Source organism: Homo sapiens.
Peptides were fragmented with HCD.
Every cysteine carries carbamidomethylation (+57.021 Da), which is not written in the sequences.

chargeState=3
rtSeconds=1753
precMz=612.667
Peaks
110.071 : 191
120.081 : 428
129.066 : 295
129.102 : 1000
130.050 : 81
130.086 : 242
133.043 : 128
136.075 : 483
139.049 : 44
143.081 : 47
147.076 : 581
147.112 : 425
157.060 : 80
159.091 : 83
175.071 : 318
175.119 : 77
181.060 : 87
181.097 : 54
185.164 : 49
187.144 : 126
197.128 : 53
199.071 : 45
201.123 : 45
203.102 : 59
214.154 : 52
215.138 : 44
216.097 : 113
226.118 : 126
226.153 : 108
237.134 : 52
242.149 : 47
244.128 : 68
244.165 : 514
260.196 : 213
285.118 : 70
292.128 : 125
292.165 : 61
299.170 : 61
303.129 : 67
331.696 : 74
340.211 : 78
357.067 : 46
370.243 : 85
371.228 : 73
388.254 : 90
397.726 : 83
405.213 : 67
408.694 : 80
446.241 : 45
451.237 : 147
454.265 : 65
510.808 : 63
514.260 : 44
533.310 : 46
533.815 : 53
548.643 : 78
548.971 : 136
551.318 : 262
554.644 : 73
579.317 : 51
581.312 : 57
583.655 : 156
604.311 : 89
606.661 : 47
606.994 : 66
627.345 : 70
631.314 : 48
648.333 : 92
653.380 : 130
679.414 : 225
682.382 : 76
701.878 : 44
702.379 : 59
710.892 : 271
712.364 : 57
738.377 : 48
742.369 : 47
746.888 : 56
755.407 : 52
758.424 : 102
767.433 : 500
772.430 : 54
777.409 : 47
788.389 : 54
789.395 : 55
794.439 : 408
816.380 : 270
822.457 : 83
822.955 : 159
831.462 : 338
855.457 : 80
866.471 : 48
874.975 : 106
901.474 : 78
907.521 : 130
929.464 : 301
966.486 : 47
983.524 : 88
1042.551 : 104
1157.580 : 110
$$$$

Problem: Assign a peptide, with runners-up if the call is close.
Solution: SSQLDRELIDKYQLK, confident

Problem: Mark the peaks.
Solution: 129.102 is y1-H2O; 130.086 is y1-NH3; 136.075 is immonium Y; 147.076 is a2; 147.112 is y1; 157.060 is b2-H2O; 175.071 is b2; 214.154 is internal-QL-CO; 216.097 is internal-SQ; 242.149 is internal-QL; 244.128 is internal-DK; 260.196 is y2; 285.118 is b3-H2O; 292.128 is internal-YQ; 292.165 is internal-KY; 303.129 is b3; 331.696 is y5-NH3^2; 340.211 is y5^2; 370.243 is y3-H2O; 371.228 is y3-NH3; 388.254 is y3; 397.726 is y6^2; 405.213 is internal-YQL; 408.694 is b7^2; 454.265 is y7^2; 510.808 is y8^2; 514.260 is internal-LDRE; 533.310 is y4-H2O; 551.318 is y4; 554.644 is y13^3; 583.655 is y14^3; 606.661 is precursor-H2O^3; 606.994 is precursor-NH3^3; 653.380 is y10^2; 679.414 is y5; 702.379 is y11-NH3^2; 710.892 is y11^2; 758.424 is y12-H2O^2; 767.433 is y12^2; 777.409 is y6-NH3; 788.389 is a7; 789.395 is a7 iso1; 794.439 is y6; 816.380 is b7; 822.457 is y13-H2O^2; 822.955 is y13-NH3^2; 831.462 is y13^2; 866.471 is y14-NH3^2; 874.975 is y14^2; 901.474 is a8; 907.521 is y7; 929.464 is b8; 1042.551 is b9; 1157.580 is b10